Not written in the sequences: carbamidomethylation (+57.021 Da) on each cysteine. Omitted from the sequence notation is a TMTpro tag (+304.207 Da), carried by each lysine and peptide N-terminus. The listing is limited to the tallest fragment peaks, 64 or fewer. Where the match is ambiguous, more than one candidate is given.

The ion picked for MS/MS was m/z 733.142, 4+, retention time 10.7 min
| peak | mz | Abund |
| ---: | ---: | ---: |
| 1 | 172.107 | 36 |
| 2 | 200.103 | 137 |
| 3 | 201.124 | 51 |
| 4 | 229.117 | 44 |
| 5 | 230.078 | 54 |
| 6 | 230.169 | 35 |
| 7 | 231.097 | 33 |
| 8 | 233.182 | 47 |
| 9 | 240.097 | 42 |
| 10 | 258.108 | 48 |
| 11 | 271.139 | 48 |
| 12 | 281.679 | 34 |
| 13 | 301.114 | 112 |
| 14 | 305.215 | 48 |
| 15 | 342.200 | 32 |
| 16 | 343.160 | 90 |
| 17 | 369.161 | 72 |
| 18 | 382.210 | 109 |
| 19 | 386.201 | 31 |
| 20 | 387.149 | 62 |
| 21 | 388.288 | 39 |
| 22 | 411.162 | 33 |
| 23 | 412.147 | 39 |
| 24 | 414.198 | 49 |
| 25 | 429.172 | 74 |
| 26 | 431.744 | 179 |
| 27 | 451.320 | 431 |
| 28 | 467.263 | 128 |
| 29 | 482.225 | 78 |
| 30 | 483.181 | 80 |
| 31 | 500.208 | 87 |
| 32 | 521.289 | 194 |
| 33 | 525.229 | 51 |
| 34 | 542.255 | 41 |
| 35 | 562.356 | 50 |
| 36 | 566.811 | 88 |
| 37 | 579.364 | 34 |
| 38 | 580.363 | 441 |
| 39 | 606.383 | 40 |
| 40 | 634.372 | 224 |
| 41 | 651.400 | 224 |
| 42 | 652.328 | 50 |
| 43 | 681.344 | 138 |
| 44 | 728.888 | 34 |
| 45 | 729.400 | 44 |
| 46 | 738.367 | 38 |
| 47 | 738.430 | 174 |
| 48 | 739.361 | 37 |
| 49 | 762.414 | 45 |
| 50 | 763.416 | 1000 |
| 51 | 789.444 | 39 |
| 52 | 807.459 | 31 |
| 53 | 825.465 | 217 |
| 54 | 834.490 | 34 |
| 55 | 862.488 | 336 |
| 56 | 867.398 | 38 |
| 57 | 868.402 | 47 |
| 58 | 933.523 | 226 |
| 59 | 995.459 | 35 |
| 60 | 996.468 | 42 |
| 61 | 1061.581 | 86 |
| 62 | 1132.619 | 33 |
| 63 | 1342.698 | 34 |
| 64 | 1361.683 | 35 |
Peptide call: SEIEVAQANDIISSTEISSAEK (confidence 0.99)
Modified residues: only the fixed ones
Elemental formula: C112[13C]14H211N27[15N]4O47
Calculated monoisotopic mass: 2928.5425 Da
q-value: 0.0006
From protein: Microtubule-associated protein 4 (MAP4, P27816)
Precursor neutral mass: 2928.539 Da
Order not shown by the fragments: S1-E2, N9-D10, S13-I17
Assignments:
451.320,y1
580.363,y2
651.400,y3
738.430,y4
825.465,y5
1342.698,y10
521.289,b2
634.372,b3
763.416,b4
862.488,b5
933.523,b6
1061.581,b7
1132.619,b8
1361.683,b10
562.356,y2-H2O
281.679,y2-H2O++
807.459,y5-H2O
606.383,a3
834.490,a5
728.888,parent-NH3++++
172.107,internal AQ-CO
200.103,internal AQ
201.124,internal IS
229.117,internal EV
230.078,internal ND
231.097,internal TE
271.139,internal AQA
301.114,internal AND
342.200,internal IEV
343.160,internal NDI
414.198,internal ANDI
429.172,internal QAND
305.215,whole tag

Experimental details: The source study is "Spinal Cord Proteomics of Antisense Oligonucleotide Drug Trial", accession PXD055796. The biological material was derived from Homo sapiens. Conditions of this sample: run type: fraction series; material: spinal cord tissue; extract: high-pH reversed-phase peptide fraction; fraction: 56. Protease used: trypsin. Instrument and fragmentation method: Orbitrap Astral, HCD.